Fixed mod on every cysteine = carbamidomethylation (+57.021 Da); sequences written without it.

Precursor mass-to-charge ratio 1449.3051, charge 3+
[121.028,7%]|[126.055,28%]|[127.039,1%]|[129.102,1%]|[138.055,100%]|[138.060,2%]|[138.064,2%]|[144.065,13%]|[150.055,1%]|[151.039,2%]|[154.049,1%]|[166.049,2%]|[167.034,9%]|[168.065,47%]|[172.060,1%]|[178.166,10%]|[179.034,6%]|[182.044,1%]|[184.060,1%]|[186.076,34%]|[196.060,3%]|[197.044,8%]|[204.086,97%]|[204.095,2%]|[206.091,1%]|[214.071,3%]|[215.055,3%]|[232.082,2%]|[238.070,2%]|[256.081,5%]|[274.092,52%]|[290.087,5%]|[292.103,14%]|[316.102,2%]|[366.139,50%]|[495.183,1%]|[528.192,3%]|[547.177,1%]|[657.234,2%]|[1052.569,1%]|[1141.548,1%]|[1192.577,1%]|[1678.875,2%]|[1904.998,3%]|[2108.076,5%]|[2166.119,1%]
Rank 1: unknown

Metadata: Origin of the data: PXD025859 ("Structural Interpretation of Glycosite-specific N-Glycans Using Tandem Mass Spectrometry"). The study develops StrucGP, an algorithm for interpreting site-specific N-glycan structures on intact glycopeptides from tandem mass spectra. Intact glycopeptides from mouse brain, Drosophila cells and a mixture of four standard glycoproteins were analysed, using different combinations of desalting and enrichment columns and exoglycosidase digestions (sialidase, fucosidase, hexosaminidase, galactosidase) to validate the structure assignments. Conditions of this sample: organism: Mus musculus; material: brain; treatment: untreated; extract: C18 desalting, MAX then HILIC glycopeptide enrichment. Protease: trypsin. Fragmentation: HCD; instrument: Orbitrap Fusion Lumos.